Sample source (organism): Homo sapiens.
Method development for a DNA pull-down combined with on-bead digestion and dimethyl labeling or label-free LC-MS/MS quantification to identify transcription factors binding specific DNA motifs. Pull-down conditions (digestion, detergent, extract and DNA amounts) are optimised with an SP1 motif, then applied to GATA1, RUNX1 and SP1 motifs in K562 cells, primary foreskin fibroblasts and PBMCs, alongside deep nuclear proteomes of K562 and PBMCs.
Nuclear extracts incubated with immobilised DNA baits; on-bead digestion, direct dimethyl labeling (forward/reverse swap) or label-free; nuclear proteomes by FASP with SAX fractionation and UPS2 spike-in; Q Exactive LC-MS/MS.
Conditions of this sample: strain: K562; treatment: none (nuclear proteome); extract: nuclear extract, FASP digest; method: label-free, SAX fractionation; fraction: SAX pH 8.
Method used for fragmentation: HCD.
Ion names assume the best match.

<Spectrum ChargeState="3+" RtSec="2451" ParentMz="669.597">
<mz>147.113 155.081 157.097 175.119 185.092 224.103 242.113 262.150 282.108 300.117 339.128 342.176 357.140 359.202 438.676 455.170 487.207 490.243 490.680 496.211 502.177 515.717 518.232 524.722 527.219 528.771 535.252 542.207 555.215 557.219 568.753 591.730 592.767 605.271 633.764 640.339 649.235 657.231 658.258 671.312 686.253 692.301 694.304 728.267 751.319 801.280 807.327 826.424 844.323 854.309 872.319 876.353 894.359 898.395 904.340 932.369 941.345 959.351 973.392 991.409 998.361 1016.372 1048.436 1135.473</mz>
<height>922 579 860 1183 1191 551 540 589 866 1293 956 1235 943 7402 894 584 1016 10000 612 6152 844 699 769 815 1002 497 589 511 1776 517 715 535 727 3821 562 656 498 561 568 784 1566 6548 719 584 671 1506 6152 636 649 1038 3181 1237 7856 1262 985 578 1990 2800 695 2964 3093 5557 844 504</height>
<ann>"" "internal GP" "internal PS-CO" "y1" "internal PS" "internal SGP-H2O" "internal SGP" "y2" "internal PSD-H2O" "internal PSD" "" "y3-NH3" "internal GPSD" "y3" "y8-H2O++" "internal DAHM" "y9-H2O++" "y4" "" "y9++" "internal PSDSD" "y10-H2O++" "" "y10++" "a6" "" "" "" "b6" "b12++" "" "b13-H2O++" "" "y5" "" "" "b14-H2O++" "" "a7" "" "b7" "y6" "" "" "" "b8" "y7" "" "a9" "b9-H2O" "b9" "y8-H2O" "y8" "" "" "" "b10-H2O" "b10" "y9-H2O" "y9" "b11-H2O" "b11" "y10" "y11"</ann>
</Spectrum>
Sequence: GSSDAHMDASGPSDSDMPSR
Confidence in the match: 99%
Calculated monoisotopic mass: 2005.7742 Da
Bonds covered: 14 of 19
Organism: Homo sapiens
Observed mass: 2005.769 Da
Order not shown by the fragments: G1-H6